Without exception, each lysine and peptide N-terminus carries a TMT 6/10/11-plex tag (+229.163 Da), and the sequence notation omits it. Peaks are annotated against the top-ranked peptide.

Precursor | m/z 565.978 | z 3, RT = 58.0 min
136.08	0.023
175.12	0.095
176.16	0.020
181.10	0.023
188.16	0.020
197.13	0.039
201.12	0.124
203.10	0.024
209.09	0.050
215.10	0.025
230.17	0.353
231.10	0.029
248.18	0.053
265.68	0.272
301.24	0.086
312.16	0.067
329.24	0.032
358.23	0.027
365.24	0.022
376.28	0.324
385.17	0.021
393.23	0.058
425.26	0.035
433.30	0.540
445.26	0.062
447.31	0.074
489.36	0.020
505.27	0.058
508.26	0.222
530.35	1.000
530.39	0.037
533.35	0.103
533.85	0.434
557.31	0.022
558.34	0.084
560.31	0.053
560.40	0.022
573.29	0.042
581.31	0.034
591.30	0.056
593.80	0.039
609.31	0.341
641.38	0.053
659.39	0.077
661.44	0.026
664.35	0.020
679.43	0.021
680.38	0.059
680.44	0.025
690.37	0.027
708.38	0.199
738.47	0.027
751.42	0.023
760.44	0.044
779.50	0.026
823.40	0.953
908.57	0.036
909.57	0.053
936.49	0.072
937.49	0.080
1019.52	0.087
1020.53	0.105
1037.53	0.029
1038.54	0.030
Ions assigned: 376.28 -> y1 +K, 433.30 -> y2 +G, 530.35 -> y3 +P, 265.68 -> y3++, 659.39 -> y4 +E, 760.44 -> y5 +T, 393.23 -> b1 +Y, 508.26 -> b2 +D, 609.31 -> b3 +T, 708.38 -> b4 +V, 823.40 -> b5 +D, 936.49 -> b6 +I, 1037.53 -> b7 +T, 641.38 -> y4-H2O, 591.30 -> b3-H2O, 690.37 -> b4-H2O, 1019.52 -> b7-H2O, 365.24 -> a1, 581.31 -> a3, 680.38 -> a4, 201.12 -> internal TV, 203.10 -> internal TE-CO, 215.10 -> internal VD, 231.10 -> internal TE, 385.17 -> internal TEPG, 136.08 -> immonium Y, 230.17 -> tag ion, 937.49 -> b6 M+1, 1020.53 -> b7-H2O M+1, 1038.54 -> b7 M+1
Putative peptide: YDTVDITEPGK, probability 99%
Modifications: only the fixed ones
Formula: C70[13C]8H124N14[15N]2O25
Calculated monoisotopic mass: 1694.9133 Da
Protein's organism: Drosophila melanogaster

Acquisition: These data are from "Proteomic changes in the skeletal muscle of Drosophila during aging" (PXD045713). The specimen is from Drosophila melanogaster. Recorded for this sample: run type: fraction series; strain: w1118; material: thorax (skeletal muscle), male; mixed conditions: age 1 week and 8 weeks; fraction: 7. Enzymatic digestion was performed using trypsin. Instrument: Orbitrap Fusion (fragmentation by HCD).